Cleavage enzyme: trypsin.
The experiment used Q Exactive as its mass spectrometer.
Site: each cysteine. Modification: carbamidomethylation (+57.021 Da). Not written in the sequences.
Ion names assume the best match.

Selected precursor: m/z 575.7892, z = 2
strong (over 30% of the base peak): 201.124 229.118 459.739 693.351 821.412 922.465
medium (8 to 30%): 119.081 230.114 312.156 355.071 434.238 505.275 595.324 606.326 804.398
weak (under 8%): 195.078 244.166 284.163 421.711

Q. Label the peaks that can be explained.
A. y4 = 434.238, y5 = 505.275, y6 = 606.326, y7 = 693.351, y8 = 821.412, y9 = 922.465, b2 = 229.118, y8-NH3 = 804.398, b3-H2O = 312.156, a2 = 201.124, TQ internal = 230.114

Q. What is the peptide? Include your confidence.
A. DLTQSTASTAR
Match confidence: almost certain
Other possibilities: none